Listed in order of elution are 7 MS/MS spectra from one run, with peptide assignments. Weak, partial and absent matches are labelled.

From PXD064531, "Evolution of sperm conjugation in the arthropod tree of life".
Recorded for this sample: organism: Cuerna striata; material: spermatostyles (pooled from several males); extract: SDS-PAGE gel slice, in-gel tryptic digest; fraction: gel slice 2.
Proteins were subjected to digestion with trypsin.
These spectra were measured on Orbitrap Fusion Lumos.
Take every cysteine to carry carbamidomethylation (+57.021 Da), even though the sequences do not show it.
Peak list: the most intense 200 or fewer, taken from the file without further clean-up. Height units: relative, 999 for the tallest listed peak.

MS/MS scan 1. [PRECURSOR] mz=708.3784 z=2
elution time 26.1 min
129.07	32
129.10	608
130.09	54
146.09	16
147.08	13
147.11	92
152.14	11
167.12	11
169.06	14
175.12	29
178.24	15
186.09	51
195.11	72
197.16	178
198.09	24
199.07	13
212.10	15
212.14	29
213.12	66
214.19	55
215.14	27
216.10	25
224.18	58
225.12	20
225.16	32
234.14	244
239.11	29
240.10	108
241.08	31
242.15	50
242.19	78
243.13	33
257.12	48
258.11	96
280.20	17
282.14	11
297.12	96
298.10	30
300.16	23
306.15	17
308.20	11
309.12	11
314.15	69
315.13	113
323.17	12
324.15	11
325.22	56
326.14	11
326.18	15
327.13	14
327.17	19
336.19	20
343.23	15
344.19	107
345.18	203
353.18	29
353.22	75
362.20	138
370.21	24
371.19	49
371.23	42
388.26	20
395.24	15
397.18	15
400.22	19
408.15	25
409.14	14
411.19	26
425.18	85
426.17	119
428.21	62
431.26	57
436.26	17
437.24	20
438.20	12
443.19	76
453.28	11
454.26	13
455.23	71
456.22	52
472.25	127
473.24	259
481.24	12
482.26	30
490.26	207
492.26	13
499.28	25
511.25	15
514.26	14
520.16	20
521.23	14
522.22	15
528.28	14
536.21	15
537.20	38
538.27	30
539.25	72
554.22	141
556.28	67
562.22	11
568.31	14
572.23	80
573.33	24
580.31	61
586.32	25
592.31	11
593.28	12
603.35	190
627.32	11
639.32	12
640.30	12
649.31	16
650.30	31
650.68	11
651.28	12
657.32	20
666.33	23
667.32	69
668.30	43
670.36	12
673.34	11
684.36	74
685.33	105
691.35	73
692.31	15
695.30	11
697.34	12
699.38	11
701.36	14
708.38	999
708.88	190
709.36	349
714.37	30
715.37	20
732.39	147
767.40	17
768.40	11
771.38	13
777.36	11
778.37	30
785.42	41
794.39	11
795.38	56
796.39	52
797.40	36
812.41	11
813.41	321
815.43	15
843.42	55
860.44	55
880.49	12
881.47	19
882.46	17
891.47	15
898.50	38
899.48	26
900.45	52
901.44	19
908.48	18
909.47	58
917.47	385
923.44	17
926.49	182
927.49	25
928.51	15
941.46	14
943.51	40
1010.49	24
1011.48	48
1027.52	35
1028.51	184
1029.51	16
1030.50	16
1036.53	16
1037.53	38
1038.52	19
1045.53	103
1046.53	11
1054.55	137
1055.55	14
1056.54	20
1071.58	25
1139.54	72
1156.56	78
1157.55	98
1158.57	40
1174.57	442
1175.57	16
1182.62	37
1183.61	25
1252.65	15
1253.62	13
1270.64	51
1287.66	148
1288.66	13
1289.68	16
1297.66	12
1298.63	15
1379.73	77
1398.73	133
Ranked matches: no confident match

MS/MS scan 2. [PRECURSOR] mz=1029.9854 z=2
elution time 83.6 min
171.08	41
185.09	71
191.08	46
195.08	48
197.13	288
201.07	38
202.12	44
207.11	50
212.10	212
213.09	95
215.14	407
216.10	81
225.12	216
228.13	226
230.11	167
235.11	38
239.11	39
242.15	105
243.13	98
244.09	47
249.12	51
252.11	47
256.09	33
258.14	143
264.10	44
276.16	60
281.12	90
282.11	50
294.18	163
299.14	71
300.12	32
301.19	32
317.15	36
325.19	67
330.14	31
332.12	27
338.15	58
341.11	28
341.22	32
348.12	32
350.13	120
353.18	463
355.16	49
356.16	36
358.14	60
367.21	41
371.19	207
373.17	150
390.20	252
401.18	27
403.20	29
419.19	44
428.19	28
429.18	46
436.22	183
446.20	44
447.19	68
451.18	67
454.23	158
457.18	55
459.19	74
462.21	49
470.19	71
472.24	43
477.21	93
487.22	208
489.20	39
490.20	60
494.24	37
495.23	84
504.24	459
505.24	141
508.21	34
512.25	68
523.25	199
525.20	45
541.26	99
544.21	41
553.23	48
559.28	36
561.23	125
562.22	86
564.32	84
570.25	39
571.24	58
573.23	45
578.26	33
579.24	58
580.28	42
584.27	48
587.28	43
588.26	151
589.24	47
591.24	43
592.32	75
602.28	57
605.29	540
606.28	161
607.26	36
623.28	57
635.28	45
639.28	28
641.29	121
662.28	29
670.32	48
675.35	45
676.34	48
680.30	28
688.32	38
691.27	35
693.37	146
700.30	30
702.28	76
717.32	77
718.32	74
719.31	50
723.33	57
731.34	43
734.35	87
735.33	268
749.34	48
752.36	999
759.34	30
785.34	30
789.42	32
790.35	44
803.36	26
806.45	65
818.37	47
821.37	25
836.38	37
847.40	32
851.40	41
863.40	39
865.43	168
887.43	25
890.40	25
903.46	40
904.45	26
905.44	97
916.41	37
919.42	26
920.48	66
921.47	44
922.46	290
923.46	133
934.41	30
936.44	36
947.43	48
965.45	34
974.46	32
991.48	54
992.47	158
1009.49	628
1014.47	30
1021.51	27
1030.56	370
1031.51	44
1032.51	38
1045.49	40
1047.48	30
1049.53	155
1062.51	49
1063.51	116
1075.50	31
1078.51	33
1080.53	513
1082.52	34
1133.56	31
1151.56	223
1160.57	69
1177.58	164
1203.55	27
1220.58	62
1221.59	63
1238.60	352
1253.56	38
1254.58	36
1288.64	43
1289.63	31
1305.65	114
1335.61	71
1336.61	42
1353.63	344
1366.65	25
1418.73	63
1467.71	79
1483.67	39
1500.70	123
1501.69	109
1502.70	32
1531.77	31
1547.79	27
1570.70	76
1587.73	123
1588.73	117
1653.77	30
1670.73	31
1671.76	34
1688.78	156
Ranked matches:
1) EIQTSFDSAASGIFTNNEK (prob. 75%)
Explained peaks:
* 752.36 = y6
* 1009.49 = y9
* 605.29 = y5
* 1080.53 = y10
* 353.18 = b3-H2O
* 504.24 = y4
* 215.14 = a2
* 1238.60 = y12
* 1353.63 = y13
* 922.46 = y8
* 735.33 = y6-NH3
* 390.20 = y3
* 1151.56 = y11
* 225.12 = b2-H2O
* 212.10 = int. QT-H2O
* 487.22 = y4-NH3
* 371.19 = b3
* 865.43 = y7
* 230.11 = int. QT
* 454.23 = b4-H2O
* 992.47 = y9-NH3
* 1688.78 = y16
* 588.26 = y5-NH3
* 373.17 = y3-NH3
* 258.14 = y2-H2O
* 505.24 = y4 iso1
* 1500.70 = y14
* 1587.73 = y15
* 350.13 = int. SFD
* 1588.73 = y15 iso1
* 1063.51 = y10-NH3
* 1501.69 = y14 iso1
* 242.15 = int. IQ
* 541.26 = b5-H2O
* 243.13 = b2
* 905.44 = y8-NH3
* 477.21 = int. FTNN
* 734.35 = y6-H2O
* 216.10 = int. TN
* 1570.70 = y15-NH3
* 459.19 = int. TNNE
* 1335.61 = y13-H2O
* 299.14 = int. QTS-H2O
* 451.18 = int. TSFD
* 1221.59 = y12-NH3
* 1220.58 = y12-H2O
* 276.16 = y2
* 358.14 = int. NNE
* 991.48 = y9-H2O
* 249.12 = int. FT
* 207.11 = int. SF-CO
* 244.09 = int. NE
* 202.12 = int. QT-CO
* 587.28 = y5-H2O
* 472.24 = b4
* 1336.61 = y13-H2O iso1
* 1483.67 = y14-NH3
* 235.11 = int. SF
* 688.32 = b6-H2O
* 836.38 = y16-NH3^2
* 317.15 = int. QTS
* 1671.76 = y16-NH3
* 1502.70 = y14 iso2
* 330.14 = int. TNN
* 1133.56 = y11-H2O
* 332.12 = int. SFD-H2O
* 904.45 = y8-H2O
* 803.36 = b7-H2O
* 821.37 = b7

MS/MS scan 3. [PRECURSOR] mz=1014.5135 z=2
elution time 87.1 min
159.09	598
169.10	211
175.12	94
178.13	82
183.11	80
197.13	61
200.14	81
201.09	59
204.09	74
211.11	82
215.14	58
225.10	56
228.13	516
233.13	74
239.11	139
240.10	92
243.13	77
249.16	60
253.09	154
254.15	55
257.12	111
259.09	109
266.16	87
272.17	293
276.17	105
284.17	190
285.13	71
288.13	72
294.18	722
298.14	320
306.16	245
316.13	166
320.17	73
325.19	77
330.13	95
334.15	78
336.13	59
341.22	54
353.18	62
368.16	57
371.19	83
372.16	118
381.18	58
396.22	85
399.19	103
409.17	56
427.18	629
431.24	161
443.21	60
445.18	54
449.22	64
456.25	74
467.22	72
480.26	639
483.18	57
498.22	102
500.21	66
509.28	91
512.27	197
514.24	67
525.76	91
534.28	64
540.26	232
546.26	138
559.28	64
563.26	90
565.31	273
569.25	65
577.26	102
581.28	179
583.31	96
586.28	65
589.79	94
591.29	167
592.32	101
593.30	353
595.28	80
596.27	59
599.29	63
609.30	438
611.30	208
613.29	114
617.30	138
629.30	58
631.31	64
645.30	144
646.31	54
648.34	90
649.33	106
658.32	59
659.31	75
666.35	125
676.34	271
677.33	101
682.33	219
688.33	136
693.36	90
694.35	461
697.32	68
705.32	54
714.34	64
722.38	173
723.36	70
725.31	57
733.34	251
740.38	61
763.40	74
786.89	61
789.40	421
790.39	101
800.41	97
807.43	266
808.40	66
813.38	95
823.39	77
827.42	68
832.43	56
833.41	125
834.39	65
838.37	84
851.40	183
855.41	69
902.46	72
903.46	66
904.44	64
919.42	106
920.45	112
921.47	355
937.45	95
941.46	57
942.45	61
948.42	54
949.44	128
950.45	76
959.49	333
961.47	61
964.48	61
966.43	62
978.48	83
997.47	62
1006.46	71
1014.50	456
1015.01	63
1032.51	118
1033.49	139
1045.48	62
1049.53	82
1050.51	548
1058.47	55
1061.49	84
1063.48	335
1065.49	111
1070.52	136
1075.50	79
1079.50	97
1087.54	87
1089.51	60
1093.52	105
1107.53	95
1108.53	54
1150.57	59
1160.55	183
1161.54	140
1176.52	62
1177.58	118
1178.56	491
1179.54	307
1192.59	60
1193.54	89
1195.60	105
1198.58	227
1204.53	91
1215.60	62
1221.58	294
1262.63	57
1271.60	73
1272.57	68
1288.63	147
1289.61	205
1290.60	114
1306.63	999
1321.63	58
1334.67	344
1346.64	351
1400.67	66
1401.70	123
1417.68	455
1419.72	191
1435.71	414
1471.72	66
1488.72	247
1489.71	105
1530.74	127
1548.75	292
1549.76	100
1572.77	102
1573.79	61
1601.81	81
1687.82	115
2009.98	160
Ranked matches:
1) INLN(deam)HTLNEQQIEWFK (prob. 98%)
Elemental formula: C92H138N24O28
Share of listed intensity explained: 48%
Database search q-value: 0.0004
Explained peaks:
* 1306.63 = b11
* 294.18 = y2
* 480.26 = y3
* 159.09 = imm W
* 1050.51 = b9
* 228.13 = b2
* 694.35 = b6
* 1014.50 = parent^2
* 609.30 = y4
* 1435.71 = y11
* 921.47 = b8
* 593.30 = b5
* 1334.67 = y10
* 1221.58 = y9
* 1548.75 = b13
* 565.31 = a5
* 676.34 = b6-H2O
* 807.43 = b7
* 306.16 = int. WF-CO
* 611.30 = y9^2
* 1289.61 = b11-NH3
* 1419.72 = b12
* 1160.55 = b10-H2O
* 581.28 = b10-NH3^2
* 722.38 = y5
* 591.29 = y4-H2O
* 316.13 = int. EW
* 253.09 = int. N(deam)H
* 1288.63 = b11-H2O
* 645.30 = b11-NH3^2
* 1161.54 = b10-NH3
* 239.11 = int. HT
* 1033.49 = b9-NH3
* 949.44 = y15-NH3^2
* 1530.74 = b13-H2O
* 833.41 = y6-NH3
* 666.35 = a6
* 1401.70 = b12-H2O
* 1032.51 = b9-H2O
* 1687.82 = y13
* 257.12 = int. QQ
* 276.17 = y2-H2O
* 1572.77 = y12
* 677.33 = b6-NH3
* 1549.76 = b13 iso1
* 1107.53 = y8
* 589.79 = b10^2
* 525.76 = b9^2
* 371.19 = int. QIE
* 211.11 = b2-NH3
* 200.14 = a2
* 334.15 = int. WF
* 243.13 = int. IE
* 456.25 = b4
* 288.13 = int. EW-CO
* 467.22 = int. LN(deam)HT
* 500.21 = int. NEQQ
* 904.44 = b8-NH3
* 1015.01 = parent^2 iso1
* 353.18 = int. QIE-H2O
* 197.13 = int. TL-H2O
* 786.89 = y12^2
* 1573.79 = y12 iso1
* 961.47 = y7-NH3
* 215.14 = int. TL
* 941.46 = b15^2
* 832.43 = y6-H2O
* 225.10 = int. N(deam)H-CO
* 341.22 = b3

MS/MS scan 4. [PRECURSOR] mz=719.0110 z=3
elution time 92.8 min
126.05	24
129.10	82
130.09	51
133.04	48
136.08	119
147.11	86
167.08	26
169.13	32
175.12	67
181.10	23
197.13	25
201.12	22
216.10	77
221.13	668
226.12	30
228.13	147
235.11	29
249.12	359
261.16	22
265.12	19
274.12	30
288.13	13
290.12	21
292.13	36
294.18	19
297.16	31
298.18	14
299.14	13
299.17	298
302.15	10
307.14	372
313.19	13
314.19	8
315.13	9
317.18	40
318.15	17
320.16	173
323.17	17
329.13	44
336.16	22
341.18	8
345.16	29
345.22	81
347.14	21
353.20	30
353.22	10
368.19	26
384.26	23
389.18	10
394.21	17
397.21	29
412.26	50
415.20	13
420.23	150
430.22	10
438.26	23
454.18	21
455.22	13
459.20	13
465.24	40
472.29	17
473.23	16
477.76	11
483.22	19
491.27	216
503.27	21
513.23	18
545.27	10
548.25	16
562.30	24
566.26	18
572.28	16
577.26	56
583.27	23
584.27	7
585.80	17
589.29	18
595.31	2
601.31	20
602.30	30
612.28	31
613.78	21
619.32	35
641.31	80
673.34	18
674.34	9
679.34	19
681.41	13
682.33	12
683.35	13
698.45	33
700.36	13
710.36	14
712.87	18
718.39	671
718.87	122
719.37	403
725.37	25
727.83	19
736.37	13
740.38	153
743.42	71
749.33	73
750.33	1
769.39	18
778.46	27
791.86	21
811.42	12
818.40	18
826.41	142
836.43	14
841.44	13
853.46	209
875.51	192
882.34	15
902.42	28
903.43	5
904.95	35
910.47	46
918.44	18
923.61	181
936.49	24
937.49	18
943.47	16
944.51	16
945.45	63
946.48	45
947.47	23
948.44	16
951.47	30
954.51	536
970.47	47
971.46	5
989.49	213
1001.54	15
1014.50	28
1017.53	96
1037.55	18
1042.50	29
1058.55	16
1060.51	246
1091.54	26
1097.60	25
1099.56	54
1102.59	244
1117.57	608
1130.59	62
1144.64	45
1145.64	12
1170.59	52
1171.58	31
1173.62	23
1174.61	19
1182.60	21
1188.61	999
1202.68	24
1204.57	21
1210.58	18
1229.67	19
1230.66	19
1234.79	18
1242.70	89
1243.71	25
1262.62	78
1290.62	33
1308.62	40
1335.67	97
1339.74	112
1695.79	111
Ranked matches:
1) TNMLLQLDGTTPVCEDIGR + a sodium ion in place of a proton (+21.982 Da) (site open) (prob. 40%)
Explained peaks:
* 345.22 = y3
* 216.10 = b2
* 749.33 = y6
* 175.12 = y1
* 945.45 = y8
* 133.04 = imm C(cam)
* 970.47 = y17^2
* 329.13 = b3-H2O
* 904.95 = y16^2
* 1290.62 = b12-NH3
* 951.47 = b8
* 791.86 = y14^2
* 1204.57 = y11
* 347.14 = b3
* 727.83 = y13^2
* 589.29 = y5
* 1210.58 = b11
* 473.23 = y8^2
* 683.35 = b6-H2O
* 750.33 = y6 iso1

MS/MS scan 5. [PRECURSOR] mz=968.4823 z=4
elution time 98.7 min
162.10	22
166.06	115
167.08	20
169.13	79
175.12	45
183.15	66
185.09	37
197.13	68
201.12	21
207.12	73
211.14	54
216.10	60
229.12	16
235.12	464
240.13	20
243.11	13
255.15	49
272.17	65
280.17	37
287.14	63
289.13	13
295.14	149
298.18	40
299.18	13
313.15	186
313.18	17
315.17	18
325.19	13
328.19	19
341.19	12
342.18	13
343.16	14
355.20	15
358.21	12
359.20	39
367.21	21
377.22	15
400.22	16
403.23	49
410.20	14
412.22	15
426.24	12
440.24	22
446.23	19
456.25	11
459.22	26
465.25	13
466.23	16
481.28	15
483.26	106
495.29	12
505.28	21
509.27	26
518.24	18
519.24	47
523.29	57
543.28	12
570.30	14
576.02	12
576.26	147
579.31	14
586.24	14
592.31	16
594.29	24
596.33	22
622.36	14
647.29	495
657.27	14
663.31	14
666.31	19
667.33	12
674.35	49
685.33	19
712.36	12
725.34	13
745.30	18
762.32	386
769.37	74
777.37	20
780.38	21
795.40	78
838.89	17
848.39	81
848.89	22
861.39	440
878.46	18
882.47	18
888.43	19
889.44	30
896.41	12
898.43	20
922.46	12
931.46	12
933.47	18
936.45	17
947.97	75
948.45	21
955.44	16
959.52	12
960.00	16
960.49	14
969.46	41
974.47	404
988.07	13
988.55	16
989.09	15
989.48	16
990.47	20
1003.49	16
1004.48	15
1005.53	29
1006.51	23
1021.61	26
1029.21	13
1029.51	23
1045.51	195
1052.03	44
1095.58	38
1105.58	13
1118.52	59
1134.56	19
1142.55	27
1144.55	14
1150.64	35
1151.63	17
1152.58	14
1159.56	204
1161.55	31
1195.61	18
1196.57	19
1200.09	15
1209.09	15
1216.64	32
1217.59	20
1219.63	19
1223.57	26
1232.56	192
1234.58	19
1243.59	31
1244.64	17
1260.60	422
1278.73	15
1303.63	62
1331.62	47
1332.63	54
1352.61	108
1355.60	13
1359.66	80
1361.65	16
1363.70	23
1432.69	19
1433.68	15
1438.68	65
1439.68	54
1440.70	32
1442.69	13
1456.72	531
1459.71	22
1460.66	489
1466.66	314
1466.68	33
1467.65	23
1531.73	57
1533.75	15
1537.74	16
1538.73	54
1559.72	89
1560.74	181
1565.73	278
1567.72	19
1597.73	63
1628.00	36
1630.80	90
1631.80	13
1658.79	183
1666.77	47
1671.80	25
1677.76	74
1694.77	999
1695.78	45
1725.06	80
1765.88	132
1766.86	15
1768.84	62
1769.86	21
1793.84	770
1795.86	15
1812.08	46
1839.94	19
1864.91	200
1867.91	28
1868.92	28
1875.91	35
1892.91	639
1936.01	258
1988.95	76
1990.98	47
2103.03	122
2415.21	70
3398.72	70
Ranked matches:
1) PHPWRPTMGYENVEVVPLPSQPVTNALVDAGCSPR (prob. 98%)
Elemental formula: C171H264N48O51S2
Share of listed intensity explained: 65%
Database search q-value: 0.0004
Explained peaks:
* 1694.77 = b14
* 1793.84 = b15
* 1892.91 = b16
* 1456.72 = y14
* 647.29 = y6
* 235.12 = b2
* 861.39 = y8
* 1260.60 = y12
* 974.47 = y9
* 762.32 = y7
* 1466.66 = b12
* 1565.73 = b13
* 1159.56 = y11
* 1864.91 = y18-NH3
* 1045.51 = y10
* 313.15 = int. PSQ
* 295.14 = int. PSQ-H2O
* 576.26 = y5
* 2103.03 = b18
* 1352.61 = b11
* 483.26 = int. PVTNA
* 1359.66 = y13
* 169.13 = int. VP-CO
* 1677.76 = b14-NH3
* 207.12 = a2
* 2415.21 = b21
* 197.13 = int. VP
* 183.15 = int. PL-CO
* 272.17 = y2
* 287.14 = int. TNA
* 216.10 = int. SQ
* 523.29 = int. PLPSQ
* 211.14 = int. PL
* 674.35 = b5
* 255.15 = y2-NH3
* 519.24 = y4
* 1666.77 = a14
* 175.12 = y1
* 1695.78 = b14 iso1
* 1052.03 = b18^2
* 298.18 = int. LPS
* 359.20 = y3
* 280.17 = int. LPS-H2O
* 185.09 = int. PS
* 509.27 = int. PSQPV
* 1223.57 = b10
* 1671.80 = y16
* 440.24 = int. PWR
* 201.12 = int. VT
* 167.08 = int. PS-H2O
* 888.43 = b15-H2O^2
* 328.19 = int. VEV
* 315.17 = int. VTN
* 745.30 = y7-NH3
* 838.89 = b14-H2O^2
* 400.22 = int. TNAL
* 1003.49 = b8
* 229.12 = int. VE
* 1537.74 = a13
* 412.22 = int. SQPV
* 343.16 = int. ENV
* 410.20 = int. PSQP
* 342.18 = y3-NH3
* 325.19 = int. QPV
* 426.24 = int. LPSQ
* 341.19 = y3-H2O

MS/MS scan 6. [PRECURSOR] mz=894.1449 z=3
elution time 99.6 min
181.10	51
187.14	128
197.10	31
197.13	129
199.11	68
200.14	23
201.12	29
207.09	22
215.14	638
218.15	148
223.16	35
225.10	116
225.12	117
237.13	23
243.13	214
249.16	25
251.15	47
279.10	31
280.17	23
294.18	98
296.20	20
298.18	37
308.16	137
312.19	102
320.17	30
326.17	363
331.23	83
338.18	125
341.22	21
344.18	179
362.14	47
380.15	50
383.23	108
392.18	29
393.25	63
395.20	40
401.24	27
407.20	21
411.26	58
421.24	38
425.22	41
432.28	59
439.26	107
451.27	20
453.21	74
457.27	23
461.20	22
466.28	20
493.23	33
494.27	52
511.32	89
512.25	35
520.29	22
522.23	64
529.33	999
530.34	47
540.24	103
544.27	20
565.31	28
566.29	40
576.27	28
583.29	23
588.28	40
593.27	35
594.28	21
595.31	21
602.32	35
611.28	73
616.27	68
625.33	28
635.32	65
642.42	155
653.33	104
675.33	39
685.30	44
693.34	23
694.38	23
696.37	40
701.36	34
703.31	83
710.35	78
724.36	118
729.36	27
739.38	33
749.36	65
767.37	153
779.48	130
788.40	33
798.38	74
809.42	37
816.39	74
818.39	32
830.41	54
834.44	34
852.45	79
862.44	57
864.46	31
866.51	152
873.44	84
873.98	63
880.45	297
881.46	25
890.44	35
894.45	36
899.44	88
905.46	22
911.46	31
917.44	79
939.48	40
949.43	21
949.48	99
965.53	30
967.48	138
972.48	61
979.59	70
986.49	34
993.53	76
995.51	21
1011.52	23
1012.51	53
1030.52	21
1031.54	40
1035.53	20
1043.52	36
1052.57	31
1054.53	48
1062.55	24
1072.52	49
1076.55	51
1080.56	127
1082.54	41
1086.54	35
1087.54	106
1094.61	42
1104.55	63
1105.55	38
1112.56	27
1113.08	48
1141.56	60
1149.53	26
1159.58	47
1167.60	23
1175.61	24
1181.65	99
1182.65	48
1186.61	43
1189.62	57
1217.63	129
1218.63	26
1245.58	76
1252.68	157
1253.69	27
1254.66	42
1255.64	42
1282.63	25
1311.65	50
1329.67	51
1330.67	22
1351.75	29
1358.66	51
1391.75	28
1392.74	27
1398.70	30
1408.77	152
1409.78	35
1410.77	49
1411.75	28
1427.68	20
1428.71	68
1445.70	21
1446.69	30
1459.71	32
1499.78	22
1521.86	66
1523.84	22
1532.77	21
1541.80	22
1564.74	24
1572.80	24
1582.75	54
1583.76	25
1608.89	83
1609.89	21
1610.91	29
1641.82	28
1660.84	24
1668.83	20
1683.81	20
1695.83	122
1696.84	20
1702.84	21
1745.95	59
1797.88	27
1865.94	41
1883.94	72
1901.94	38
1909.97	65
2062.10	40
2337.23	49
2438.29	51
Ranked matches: no peptide assigned

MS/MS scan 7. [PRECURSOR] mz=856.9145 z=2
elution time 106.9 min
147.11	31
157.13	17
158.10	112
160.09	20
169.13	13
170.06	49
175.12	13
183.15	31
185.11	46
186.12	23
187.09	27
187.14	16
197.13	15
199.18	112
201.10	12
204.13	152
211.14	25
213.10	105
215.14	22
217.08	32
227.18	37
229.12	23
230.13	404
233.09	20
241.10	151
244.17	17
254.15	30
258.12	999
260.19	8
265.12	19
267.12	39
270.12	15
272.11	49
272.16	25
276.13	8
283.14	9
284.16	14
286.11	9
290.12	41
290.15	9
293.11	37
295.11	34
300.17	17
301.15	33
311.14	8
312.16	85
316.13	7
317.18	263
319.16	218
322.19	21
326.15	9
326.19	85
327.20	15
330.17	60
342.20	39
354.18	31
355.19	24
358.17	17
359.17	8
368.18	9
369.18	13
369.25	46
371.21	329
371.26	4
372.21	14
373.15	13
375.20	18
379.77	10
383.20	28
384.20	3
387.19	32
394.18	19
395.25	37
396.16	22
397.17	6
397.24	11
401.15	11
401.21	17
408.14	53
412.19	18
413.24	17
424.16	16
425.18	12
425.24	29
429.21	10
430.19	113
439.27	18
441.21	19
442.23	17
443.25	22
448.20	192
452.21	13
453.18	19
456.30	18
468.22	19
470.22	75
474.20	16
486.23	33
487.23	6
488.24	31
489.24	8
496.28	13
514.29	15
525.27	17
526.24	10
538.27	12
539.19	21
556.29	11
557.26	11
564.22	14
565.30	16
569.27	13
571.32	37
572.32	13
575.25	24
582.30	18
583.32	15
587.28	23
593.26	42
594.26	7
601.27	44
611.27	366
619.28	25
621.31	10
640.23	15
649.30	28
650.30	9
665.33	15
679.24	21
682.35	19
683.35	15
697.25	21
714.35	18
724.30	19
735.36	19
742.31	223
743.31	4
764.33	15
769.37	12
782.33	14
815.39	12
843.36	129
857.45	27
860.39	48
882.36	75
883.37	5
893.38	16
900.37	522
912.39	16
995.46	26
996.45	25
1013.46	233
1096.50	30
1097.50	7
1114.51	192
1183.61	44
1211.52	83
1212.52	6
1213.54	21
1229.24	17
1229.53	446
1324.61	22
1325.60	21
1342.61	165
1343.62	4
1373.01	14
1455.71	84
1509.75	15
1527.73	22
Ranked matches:
1) WALIDTLGTMYEDGK (prob. 99%)
Elemental formula: C77H117N17O25S
Share of listed intensity explained: 70%
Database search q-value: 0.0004
Explained peaks:
* 258.12 = b2
* 900.37 = y8
* 1229.53 = y11
* 230.13 = a2
* 611.27 = y5
* 371.21 = b3
* 1013.46 = y9
* 742.31 = y6
* 319.16 = y3
* 1114.51 = y10
* 448.20 = y4
* 1342.61 = y12
* 204.13 = y2
* 843.36 = y7
* 430.19 = y4-H2O
* 199.18 = int. LI-CO
* 312.16 = int. IDT-H2O
* 1455.71 = y13
* 1211.52 = y11-H2O
* 882.36 = y8-H2O
* 330.17 = int. IDT
* 408.14 = int. YED
* 272.11 = int. GTM-H2O
* 593.26 = y5-H2O
* 290.12 = int. GTM
* 267.12 = int. MY-CO
* 342.20 = int. LID
* 293.11 = int. YE
* 227.18 = int. LI
* 295.11 = int. MY
* 301.15 = y3-H2O
* 387.19 = int. DTLG
* 217.08 = int. DT
* 147.11 = y1
* 1096.50 = y10-H2O
* 254.15 = int. TLG-H2O
* 995.46 = y9-H2O
* 272.16 = int. TLG
* 186.12 = y2-H2O
* 229.12 = int. ID
* 396.16 = int. TMY
* 443.25 = int. LIDT
* 1324.61 = y12-H2O
* 215.14 = int. TL
* 1325.60 = y12-NH3
* 233.09 = int. TM
* 682.35 = b6-H2O
* 724.30 = y6-H2O
* 453.18 = int. GTMY
* 265.12 = int. YE-CO
* 413.24 = int. ALID
* 424.16 = int. MYE
* 187.14 = int. TL-CO
* 683.35 = b6-H2O iso1
* 197.13 = int. TL-H2O
* 372.21 = b3 iso1
* 1097.50 = y10-H2O iso1
* 594.26 = y5-H2O iso1
* 1212.52 = y11-H2O iso1
* 883.37 = y8-H2O iso1
* 1343.62 = y12 iso1
* 743.31 = y6 iso1